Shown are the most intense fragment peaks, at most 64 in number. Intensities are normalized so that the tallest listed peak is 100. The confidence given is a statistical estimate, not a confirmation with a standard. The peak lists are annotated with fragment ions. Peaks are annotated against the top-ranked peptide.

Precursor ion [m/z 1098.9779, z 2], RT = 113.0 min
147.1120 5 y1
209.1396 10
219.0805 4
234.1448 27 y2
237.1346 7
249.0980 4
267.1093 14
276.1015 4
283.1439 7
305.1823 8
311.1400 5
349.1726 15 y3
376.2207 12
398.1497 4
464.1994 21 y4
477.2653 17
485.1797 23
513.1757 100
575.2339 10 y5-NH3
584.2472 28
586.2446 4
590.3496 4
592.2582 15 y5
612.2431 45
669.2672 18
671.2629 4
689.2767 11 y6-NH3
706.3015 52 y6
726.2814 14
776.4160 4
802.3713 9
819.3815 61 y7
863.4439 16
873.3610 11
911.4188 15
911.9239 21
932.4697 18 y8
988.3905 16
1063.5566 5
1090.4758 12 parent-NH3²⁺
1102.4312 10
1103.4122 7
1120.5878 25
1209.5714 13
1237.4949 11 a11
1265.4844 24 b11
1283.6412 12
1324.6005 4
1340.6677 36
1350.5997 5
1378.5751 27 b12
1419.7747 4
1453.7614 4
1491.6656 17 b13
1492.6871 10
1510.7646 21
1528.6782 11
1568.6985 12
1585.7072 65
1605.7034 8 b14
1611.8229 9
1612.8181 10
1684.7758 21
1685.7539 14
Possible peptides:
#1 DM(ox)EHVGGFDNFILNQDDSK [probable]
Mods: oxidation on M2; Chemical formula: C93H137N25O35S; Mass error: -0.8 ppm; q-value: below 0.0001; Protein's organism: Bdellovibrio bacteriovorus; Stretches of unproven order: D1-F11
Likely interfering peptide: FYM(ox)QTGLGYGSLSGEITAGTK (2+), giving y3 at 305.1823; b2 at 311.1400; y4 at 376.2207; y5 at 477.2653; y6 at 590.3496; y8 at 776.4160; y9 at 863.4439; y12 at 1120.5878; y13 at 1283.6412; y14 at 1340.6677; y15 at 1453.7614; y17 at 1611.8229

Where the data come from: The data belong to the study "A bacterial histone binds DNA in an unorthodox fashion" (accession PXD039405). Experimental condition: organism: Bdellovibrio bacteriovorus; material: cells; extract: whole cell extract; method: Q Exactive, HCD, 120 min gradient. The digestion used trypsin. Precursors were fragmented using HCD.